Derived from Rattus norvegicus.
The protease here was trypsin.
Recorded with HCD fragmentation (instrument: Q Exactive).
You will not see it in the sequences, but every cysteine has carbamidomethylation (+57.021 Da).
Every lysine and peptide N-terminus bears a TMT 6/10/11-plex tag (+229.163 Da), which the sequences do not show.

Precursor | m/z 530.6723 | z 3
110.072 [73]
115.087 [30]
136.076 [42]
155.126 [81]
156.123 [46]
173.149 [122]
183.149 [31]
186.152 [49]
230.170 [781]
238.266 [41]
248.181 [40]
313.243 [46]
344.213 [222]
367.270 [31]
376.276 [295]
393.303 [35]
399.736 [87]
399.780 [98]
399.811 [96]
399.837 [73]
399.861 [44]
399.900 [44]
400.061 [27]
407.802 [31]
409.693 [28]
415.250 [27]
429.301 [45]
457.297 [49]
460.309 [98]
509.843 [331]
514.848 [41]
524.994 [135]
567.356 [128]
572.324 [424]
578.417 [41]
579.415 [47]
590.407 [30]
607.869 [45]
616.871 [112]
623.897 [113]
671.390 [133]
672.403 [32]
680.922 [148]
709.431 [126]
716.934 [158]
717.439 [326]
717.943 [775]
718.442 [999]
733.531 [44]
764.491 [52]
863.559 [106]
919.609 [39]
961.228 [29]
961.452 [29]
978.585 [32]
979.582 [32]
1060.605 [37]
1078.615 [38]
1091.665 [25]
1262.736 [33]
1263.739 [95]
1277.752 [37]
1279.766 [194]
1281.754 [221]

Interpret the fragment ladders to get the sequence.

The neutral mass calculated from the precursor m/z 530.6723 and charge 3+ is 1588.995 Da.

For the y series, read from the C-terminus and start from water plus a proton (19.018):
y1 376.276: +357.258 = K(+229.16)
y2 733.531: +357.255 = K(+229.16)
y3 919.609: +186.078 = W
MH+ - last y ion: 670.39 = an unassigned stretch

From the N-terminus, the b series, with one proton (1.007) as its origin:
b1 344.213: +343.206 = N with the terminal +229.16
b2 457.297: +113.084 = L/I
b3 572.324: +115.027 = D
b4 671.390: +99.066 = V
Difference between MH+ less water and the last b ion: 900.60 = an unassigned stretch

The matching sequence is NIDVWKK, which has a calculated mass of 1588.991 Da. Note that the steps do not separate L from I.

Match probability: 0.99
Peak assignments: {"230.170": "whole tag", "344.213": "b1", "367.270": "y2^2", "376.276": "y1", "429.301": "a2", "457.297": "b2", "460.309": "y3^2", "509.843": "y4^2", "524.994": "p-17^3", "567.356": "y5^2", "572.324": "b3", "607.869": "b6^2", "623.897": "y6^2", "671.390": "b4", "733.531": "y2", "919.609": "y3"}